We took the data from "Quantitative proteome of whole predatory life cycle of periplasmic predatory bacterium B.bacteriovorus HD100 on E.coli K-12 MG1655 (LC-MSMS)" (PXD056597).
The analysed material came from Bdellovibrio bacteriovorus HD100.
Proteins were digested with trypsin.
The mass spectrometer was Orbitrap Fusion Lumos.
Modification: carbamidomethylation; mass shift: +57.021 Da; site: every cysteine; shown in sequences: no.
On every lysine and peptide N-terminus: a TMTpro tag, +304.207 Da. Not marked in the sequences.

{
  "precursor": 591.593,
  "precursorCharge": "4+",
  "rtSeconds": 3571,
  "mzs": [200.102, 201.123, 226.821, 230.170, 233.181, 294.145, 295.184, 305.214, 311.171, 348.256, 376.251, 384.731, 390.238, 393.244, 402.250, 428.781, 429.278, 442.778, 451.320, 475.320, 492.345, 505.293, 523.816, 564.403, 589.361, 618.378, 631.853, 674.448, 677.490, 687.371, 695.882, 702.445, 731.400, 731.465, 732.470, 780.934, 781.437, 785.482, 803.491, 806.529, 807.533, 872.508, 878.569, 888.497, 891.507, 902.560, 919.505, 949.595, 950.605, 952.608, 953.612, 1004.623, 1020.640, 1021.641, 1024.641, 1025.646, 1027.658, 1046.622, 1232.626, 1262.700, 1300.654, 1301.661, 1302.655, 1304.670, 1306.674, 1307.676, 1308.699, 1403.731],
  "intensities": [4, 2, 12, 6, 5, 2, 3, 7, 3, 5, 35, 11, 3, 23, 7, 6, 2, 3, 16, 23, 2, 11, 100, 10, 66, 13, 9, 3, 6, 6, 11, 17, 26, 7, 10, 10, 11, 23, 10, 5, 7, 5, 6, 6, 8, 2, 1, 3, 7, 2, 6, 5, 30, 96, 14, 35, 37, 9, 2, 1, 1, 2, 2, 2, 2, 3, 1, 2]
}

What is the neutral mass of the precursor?
Mass (neutral) 2362.343 Da, computed as (m/z − 1.00728) × 4.

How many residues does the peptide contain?
Residues: 17.

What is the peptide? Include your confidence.
AVNLTVAQTDPGIKGDR
Assignment confidence: 99%

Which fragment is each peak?
y4^2 = 390.24 | y7 +PGI = 1046.62 | y7^2 = 523.82 | y9 +TD = 1262.70 | y9^2 = 631.85 | y10^2 +Q = 695.88 | y11^2 +A = 731.40 | y12^2 +V = 780.93 | b1 +A = 376.25 | b2 +V = 475.32 | b3 +N = 589.36 | b4 +L = 702.45 | b5 +T = 803.49 | b6 +V = 902.56 | y10-17^2 = 687.37 | b5-18 = 785.48 | a1 = 348.26 | a4 = 674.45 | int(AQ) = 200.10 | int(TV) = 201.12 | int(PGIKGD) = 872.51 | tag ion = 305.21 | y12^2 iso1 = 781.44

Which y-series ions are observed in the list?
y4, y7, y9, y10, y11 and y12.

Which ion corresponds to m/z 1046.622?
At m/z 1046.622 the ion is y7, which denotes the last 7 residues (PGIKGDR), charge 1+.

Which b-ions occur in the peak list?
b1, b2, b3, b4, b5 and b6.

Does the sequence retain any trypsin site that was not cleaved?
The enzyme failed to cut after K14, giving a count of 1.